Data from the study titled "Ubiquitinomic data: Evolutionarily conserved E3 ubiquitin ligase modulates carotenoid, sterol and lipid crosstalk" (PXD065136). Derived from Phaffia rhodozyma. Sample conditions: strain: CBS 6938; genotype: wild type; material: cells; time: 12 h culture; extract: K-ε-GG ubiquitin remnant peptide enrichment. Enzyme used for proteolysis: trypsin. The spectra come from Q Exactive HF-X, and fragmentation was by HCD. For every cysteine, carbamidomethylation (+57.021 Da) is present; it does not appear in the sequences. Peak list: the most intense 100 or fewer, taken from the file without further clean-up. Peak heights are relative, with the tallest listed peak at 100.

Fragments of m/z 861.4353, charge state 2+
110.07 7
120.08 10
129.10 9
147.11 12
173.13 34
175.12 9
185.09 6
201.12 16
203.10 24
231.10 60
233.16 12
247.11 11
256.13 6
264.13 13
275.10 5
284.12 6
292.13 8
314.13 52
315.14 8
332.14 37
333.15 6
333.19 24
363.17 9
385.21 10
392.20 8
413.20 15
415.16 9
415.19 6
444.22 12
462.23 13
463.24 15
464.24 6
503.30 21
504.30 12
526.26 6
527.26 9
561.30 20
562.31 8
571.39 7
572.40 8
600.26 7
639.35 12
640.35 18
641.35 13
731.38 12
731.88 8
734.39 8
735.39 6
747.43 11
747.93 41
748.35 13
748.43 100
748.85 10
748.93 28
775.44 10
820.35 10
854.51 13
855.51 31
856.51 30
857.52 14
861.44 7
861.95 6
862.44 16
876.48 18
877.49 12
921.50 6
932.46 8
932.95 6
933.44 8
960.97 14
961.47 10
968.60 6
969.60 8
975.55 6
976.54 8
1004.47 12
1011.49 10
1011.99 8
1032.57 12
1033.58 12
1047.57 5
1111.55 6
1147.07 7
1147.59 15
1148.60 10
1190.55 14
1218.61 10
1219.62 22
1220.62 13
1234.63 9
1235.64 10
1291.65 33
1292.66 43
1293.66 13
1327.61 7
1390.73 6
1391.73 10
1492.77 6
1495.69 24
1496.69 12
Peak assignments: 147.11 y1; 333.19 y2; 462.23 y3; 561.30 y4; 775.44 y6; 876.48 y7; 975.55 y8; 1032.57 y9; 1147.59 y10; 1234.63 y11; 1291.65 y12; 1390.73 y13; 231.10 b2; 332.14 b3; 129.10 y1-H2O; 444.22 y3-H2O; 314.13 b3-H2O; 413.20 b4-H2O; 203.10 a2; 861.44 p²⁺; 315.14 b3-H2O 13C; 333.15 b3 13C; 562.31 y4 13C; 877.49 y7 13C; 1033.58 y9 13C; 1235.64 y11 13C; 1292.66 y12 13C; 1293.66 y12 13C2; 1391.73 y13 13C
ID: TETVGSDGVTTIVEWK, probability 99%
Elemental formula: C75H120N18O28
Matched intensity: 36%
Backbone bonds with an ion: 13 of 15
Protein match: Eukaryotic translation initiation factor 3 subunit G (TIF35, A0A0F7SGP7)
Neutral mass: 1720.856 Da